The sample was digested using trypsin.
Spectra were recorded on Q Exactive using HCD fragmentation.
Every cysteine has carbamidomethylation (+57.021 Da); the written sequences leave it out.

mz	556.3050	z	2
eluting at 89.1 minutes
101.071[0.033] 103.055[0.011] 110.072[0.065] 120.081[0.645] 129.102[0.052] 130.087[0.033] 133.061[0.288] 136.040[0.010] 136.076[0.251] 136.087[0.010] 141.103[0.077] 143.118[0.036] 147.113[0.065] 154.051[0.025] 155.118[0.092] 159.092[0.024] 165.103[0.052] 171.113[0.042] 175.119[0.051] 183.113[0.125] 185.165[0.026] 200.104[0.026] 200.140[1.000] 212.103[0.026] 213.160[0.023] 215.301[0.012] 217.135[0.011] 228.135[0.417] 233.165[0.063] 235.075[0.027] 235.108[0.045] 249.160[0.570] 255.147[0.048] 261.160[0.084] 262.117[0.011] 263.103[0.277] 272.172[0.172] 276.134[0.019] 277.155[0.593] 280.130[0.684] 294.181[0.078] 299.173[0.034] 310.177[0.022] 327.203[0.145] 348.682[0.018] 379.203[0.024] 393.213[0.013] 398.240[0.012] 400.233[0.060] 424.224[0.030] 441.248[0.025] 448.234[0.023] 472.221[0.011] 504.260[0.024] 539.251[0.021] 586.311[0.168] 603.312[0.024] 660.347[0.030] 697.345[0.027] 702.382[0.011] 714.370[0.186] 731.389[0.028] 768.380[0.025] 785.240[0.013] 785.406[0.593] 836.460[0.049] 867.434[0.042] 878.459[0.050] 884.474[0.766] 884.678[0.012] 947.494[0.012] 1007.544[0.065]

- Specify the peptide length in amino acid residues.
  9 amino acid residues.

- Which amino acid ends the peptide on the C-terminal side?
  Arginine (R).

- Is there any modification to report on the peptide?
  No, none to report.

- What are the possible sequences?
  NIVAQWQPR
Reliability: secure, 99%
Also possible: -

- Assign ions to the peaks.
  - a2, 200.140
- y7, 884.474
- y6, 785.406
- b2, 228.135
- y5, 714.370
- y2, 272.172
- y4, 586.311
- b3, 327.203
- y3, 400.233
- y1, 175.119
- y2-NH3, 255.147
- int. VA, 171.113
- int. VA-CO, 143.118
- int. VAQ, 299.173
- Imm-Q, 101.071
- y5-NH3, 697.345
- int. AQ, 200.104
- int. IV-CO, 185.165
- y6-NH3, 768.380
- Imm-W, 159.092
- int. IV, 213.160
- b3-NH3, 310.177
- b4, 398.240

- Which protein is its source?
  Tuftelin-interacting protein 11 (TFIP11, Q5ZII9, Gallus gallus), residues 481 to 489.

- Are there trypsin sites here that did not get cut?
  Zero missed sites.